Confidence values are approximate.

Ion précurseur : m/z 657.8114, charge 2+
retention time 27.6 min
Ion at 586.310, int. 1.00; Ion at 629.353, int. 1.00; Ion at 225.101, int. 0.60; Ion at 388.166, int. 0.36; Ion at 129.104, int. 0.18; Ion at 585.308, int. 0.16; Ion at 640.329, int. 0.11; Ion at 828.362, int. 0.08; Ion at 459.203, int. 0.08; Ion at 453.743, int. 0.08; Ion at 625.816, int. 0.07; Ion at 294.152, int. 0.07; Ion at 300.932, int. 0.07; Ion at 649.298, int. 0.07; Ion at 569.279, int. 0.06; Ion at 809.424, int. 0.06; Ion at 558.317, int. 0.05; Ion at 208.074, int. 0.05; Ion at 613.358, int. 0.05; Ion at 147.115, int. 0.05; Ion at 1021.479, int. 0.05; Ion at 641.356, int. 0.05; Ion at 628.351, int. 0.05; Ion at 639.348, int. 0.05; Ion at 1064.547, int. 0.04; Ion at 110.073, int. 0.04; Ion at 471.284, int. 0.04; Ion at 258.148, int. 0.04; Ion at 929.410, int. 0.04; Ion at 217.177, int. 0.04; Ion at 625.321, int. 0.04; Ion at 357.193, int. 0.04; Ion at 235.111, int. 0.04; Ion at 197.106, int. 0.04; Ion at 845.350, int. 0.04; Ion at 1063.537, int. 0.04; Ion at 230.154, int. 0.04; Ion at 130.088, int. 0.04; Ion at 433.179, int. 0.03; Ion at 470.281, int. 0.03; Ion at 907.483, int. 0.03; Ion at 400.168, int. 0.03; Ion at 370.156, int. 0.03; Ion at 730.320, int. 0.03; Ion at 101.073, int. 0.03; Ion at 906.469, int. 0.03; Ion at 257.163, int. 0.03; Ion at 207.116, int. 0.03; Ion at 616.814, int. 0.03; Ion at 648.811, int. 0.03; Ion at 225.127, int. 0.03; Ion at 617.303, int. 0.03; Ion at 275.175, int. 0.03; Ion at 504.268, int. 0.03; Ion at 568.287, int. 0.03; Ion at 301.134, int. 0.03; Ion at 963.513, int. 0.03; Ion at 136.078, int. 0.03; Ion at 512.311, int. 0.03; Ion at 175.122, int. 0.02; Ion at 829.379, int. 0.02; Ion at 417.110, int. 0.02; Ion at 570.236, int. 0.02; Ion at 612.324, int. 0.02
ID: KNNIN[+0.9840]SFSDM[+15.9949]K - uncertain
Observed mass: 1313.608 Da
Fragment matches:
Ion at 586.310, int. 1.00 [unknown]; Ion at 629.353, int. 1.00 [unknown]; Ion at 225.101, int. 0.60 [unknown]; Ion at 388.166, int. 0.36 [unknown]; Ion at 129.104, int. 0.18 [y1-H2O]; Ion at 585.308, int. 0.16 [b5]; Ion at 640.329, int. 0.11 [unknown]; Ion at 828.362, int. 0.08 [unknown]; Ion at 459.203, int. 0.08 [unknown]; Ion at 453.743, int. 0.08 [unknown]; Ion at 625.816, int. 0.07 [precursor-CH4SO²⁺]; Ion at 294.152, int. 0.07 [y2]; Ion at 300.932, int. 0.07 [unknown]; Ion at 649.298, int. 0.07 [precursor-NH3²⁺]; Ion at 569.279, int. 0.06 [unknown]; Ion at 809.424, int. 0.06 [unknown]; Ion at 558.317, int. 0.05 [unknown]; Ion at 208.074, int. 0.05 [unknown]; Ion at 613.358, int. 0.05 [unknown]; Ion at 147.115, int. 0.05 [y1]; Ion at 1021.479, int. 0.05 [b9]; Ion at 641.356, int. 0.05 [unknown]; Ion at 628.351, int. 0.05 [unknown]; Ion at 639.348, int. 0.05 [unknown]; Ion at 1064.547, int. 0.04 [unknown]; Ion at 110.073, int. 0.04 [unknown]; Ion at 471.284, int. 0.04 [unknown]; Ion at 258.148, int. 0.04 [unknown]; Ion at 929.410, int. 0.04 [unknown]; Ion at 217.177, int. 0.04 [unknown]; Ion at 625.321, int. 0.04 [unknown]; Ion at 357.193, int. 0.04 [b3]; Ion at 235.111, int. 0.04 [unknown]; Ion at 197.106, int. 0.04 [unknown]; Ion at 845.350, int. 0.04 [y7]; Ion at 1063.537, int. 0.04 [unknown]; Ion at 230.154, int. 0.04 [y2-CH4SO]; Ion at 130.088, int. 0.04 [y1-NH3]; Ion at 433.179, int. 0.03 [unknown]; Ion at 470.281, int. 0.03 [b4]; Ion at 907.483, int. 0.03 [unknown]; Ion at 400.168, int. 0.03 [unknown]; Ion at 370.156, int. 0.03 [unknown]; Ion at 730.320, int. 0.03 [y6]; Ion at 101.073, int. 0.03 [unknown]; Ion at 906.469, int. 0.03 [unknown]; Ion at 257.163, int. 0.03 [unknown]; Ion at 207.116, int. 0.03 [unknown]; Ion at 616.814, int. 0.03 [unknown]; Ion at 648.811, int. 0.03 [precursor-H2O²⁺]; Ion at 225.127, int. 0.03 [unknown]; Ion at 617.303, int. 0.03 [unknown]; Ion at 275.175, int. 0.03 [unknown]; Ion at 504.268, int. 0.03 [unknown]; Ion at 568.287, int. 0.03 [b5-NH3]; Ion at 301.134, int. 0.03 [unknown]; Ion at 963.513, int. 0.03 [unknown]; Ion at 136.078, int. 0.03 [unknown]; Ion at 512.311, int. 0.03 [unknown]; Ion at 175.122, int. 0.02 [unknown]; Ion at 829.379, int. 0.02 [unknown]; Ion at 417.110, int. 0.02 [unknown]; Ion at 570.236, int. 0.02 [unknown]; Ion at 612.324, int. 0.02 [unknown]

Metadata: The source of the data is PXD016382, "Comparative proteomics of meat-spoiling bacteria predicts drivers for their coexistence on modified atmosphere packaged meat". Conditions of this sample: material: bacterial cells; medium: meat simulation medium; time: exponential growth phase. Digestion was done with trypsin. Fragmentation by HCD; spectra measured on Q Exactive HF-X.